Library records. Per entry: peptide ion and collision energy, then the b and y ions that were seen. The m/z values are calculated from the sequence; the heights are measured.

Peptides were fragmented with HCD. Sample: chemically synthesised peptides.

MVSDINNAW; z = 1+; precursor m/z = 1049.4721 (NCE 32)
205.097 = 9.00% = y1
231.116 = 54.00% = b2
276.134 = 15.00% = y2
318.148 = 10.00% = b3
433.175 = 100.00% = b4
504.220 = 6.00% = y4
546.259 = 17.00% = b5
660.302 = 13.00% = b6
774.345 = 8.00% = b7
845.382 = 16.00% = b8

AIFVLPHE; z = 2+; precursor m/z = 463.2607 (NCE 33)
148.060 = 2.00% = y1
185.128 = 21.00% = b2
285.119 = 46.00% = y2
332.197 = 4.00% = b3
382.172 = 100.00% = y3
495.256 = 21.00% = y4
594.325 = 11.00% = y5
741.393 = 13.00% = y6

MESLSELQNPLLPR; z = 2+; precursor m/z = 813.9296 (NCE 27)
175.119 = 5.00% = y1
261.090 = 26.00% = b2
272.172 = 100.00% = y2
348.122 = 23.00% = b3
385.256 = 25.00% = y3
461.206 = 5.00% = b4
498.340 = 3.00% = y4
548.238 = 4.00% = b5
595.393 = 54.98% = y5
677.281 = 7.00% = b6
709.436 = 40.99% = y6
790.365 = 5.00% = b7
837.494 = 48.00% = y7
918.424 = 5.00% = b8
950.578 = 38.99% = y8
1032.467 = 7.00% = b9
1079.621 = 27.00% = y9
1166.653 = 64.99% = y10
1242.604 = 3.00% = b11
1279.737 = 10.00% = y11
1355.688 = 7.00% = b12
1366.769 = 21.00% = y12
1495.812 = 3.00% = y13

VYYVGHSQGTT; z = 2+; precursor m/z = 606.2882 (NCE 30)
120.066 = 31.01% = y1
221.113 = 10.00% = y2
263.139 = 98.00% = b2
406.193 = 2.00% = y4
426.202 = 28.00% = b3
475.222 = 8.00% = y9++
493.225 = 7.00% = y5
546.759 = 2.00% = b10++
556.754 = 3.00% = y10++
630.284 = 9.00% = y6
687.306 = 49.00% = y7
719.351 = 5.00% = b6
786.374 = 45.00% = y8
934.442 = 5.00% = b8
949.437 = 100.00% = y9
991.463 = 12.00% = b9
1092.511 = 6.00% = b10
1112.501 = 18.01% = y10

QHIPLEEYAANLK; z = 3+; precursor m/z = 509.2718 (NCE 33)
147.113 = 30.00% = y1
238.634 = 7.00% = b4++
258.661 = 3.00% = y5++
260.197 = 20.00% = y2
266.125 = 34.01% = b2
295.176 = 2.00% = b5++
340.192 = 21.00% = y6++
359.698 = 6.00% = b6++
374.240 = 22.00% = y3
379.209 = 100.00% = b3
424.219 = 5.00% = b7++
445.277 = 52.00% = y4
469.235 = 11.00% = y8++
476.262 = 17.00% = b4
516.314 = 91.99% = y5
589.346 = 23.00% = b5
679.377 = 64.99% = y6
699.375 = 4.00% = y12++
718.388 = 18.01% = b6
808.420 = 34.01% = y7
847.431 = 17.00% = b7
937.463 = 11.00% = y8
1010.494 = 2.00% = b8

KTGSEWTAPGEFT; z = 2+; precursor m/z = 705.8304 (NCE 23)
120.066 = 5.00% = y1
267.134 = 50.98% = y2
396.177 = 1.00% = y3
503.246 = 6.00% = b5
508.246 = 1.00% = b10++
550.251 = 100.00% = y5
572.767 = 22.00% = b11++
621.288 = 16.00% = y6
646.301 = 26.00% = b12++
689.325 = 9.00% = b6
722.336 = 4.00% = y7
790.373 = 15.00% = b7
861.410 = 89.99% = b8
908.415 = 2.00% = y8
958.463 = 2.00% = b9
1015.484 = 4.00% = b10
1144.527 = 43.99% = b11
1291.595 = 3.00% = b12

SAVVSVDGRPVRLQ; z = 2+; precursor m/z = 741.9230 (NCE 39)
147.076 = 6.00% = y1
159.076 = 31.01% = b2
258.145 = 56.01% = b3
260.160 = 1.00% = y2
357.213 = 7.00% = b4
413.256 = 100.00% = y7++
416.262 = 3.00% = y3
444.245 = 3.00% = b5
470.770 = 4.00% = y8++
520.304 = 2.00% = y9++
563.820 = 3.00% = y10++
612.383 = 31.01% = y5
662.888 = 4.00% = y12++
698.407 = 2.00% = y13++
825.505 = 8.00% = y7
871.463 = 3.00% = b9
940.532 = 2.00% = y8
1039.601 = 2.00% = y9
1067.584 = 3.00% = b11
1126.633 = 2.00% = y10
1225.701 = 2.00% = y11

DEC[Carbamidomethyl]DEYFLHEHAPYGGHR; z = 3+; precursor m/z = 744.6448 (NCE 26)
175.119 = 10.00% = y1
245.077 = 37.01% = b2
343.672 = 18.01% = y6++
379.191 = 6.00% = y7++
405.107 = 26.00% = b3
426.221 = 5.00% = y4
447.720 = 4.00% = y8++
512.241 = 6.00% = y9++
520.134 = 12.00% = b4
580.771 = 31.01% = y10++
589.284 = 5.00% = y5
637.313 = 21.00% = y11++
649.177 = 10.00% = b5
686.337 = 75.98% = y6
710.847 = 43.99% = y12++
738.280 = 20.00% = b11++
757.374 = 18.01% = y7
773.799 = 28.00% = b12++
792.379 = 58.98% = y13++
812.240 = 6.00% = b6
856.900 = 37.99% = y14++
894.433 = 11.00% = y8
914.414 = 93.02% = y15++
959.309 = 2.00% = b7
994.429 = 100.00% = y16++
1023.476 = 6.00% = y9
1072.393 = 1.00% = b8
1160.534 = 2.00% = y10
1209.452 = 1.00% = b9
1338.494 = 1.00% = b10

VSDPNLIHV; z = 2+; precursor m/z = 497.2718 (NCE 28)
118.086 = 18.99% = y1
187.108 = 31.01% = b2
255.145 = 45.00% = y2
302.135 = 13.00% = b3
346.708 = 39.99% = y6++
368.229 = 21.00% = y3
404.222 = 14.00% = y7++
438.732 = 1.00% = b8++
481.313 = 6.00% = y4
595.356 = 10.00% = y5
626.314 = 2.00% = b6
692.409 = 100.00% = y6
739.398 = 1.00% = b7
807.436 = 40.99% = y7
876.457 = 6.00% = b8
894.468 = 52.98% = y8

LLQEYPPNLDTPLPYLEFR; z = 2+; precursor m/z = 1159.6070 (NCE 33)
175.119 = 3.00% = y1
227.175 = 4.00% = b2
322.187 = 9.00% = y2
355.234 = 12.00% = b3
451.230 = 3.00% = y3
484.277 = 13.00% = b4
564.314 = 3.00% = y4
647.340 = 5.00% = b5
744.393 = 2.00% = b6
787.914 = 4.00% = y13++
824.430 = 20.00% = y6
836.441 = 100.00% = y14++
917.972 = 1.00% = y15++
937.514 = 1.00% = y7
1034.567 = 18.01% = y8
1135.615 = 23.00% = y9
1250.642 = 9.00% = y10
1363.726 = 4.00% = y11
1477.769 = 2.00% = y12
1574.821 = 7.00% = y13
1671.874 = 24.00% = y14

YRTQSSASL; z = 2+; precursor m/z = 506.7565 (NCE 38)
132.102 = 91.99% = y1
219.134 = 100.00% = y2
275.143 = 4.00% = b4++
290.171 = 2.00% = y3
318.659 = 4.00% = b5++
320.172 = 15.00% = b2
362.175 = 3.00% = b6++
421.219 = 12.00% = b3
549.278 = 25.00% = b4
636.310 = 23.00% = b5
723.342 = 58.01% = b6
794.379 = 58.01% = b7
881.411 = 29.00% = b8

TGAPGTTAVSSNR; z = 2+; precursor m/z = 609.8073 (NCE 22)
159.076 = 3.00% = b2
230.114 = 6.00% = b3
463.226 = 4.00% = y4
485.235 = 2.00% = b6
495.254 = 100.00% = y10++
530.773 = 9.00% = y11++
562.294 = 2.00% = y5
633.331 = 2.00% = y6
734.379 = 3.00% = y7
756.389 = 1.00% = b9
892.448 = 2.00% = y9
989.501 = 7.00% = y10

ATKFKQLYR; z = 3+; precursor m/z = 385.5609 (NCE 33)
173.092 = 12.00% = b2
175.119 = 100.00% = y1
338.182 = 28.00% = y2
354.214 = 9.00% = y5++
427.748 = 7.00% = y6++
451.266 = 45.00% = y3
491.795 = 29.00% = y7++
542.319 = 12.00% = y8++
579.325 = 43.99% = y4
707.420 = 30.00% = y5
854.488 = 52.98% = y6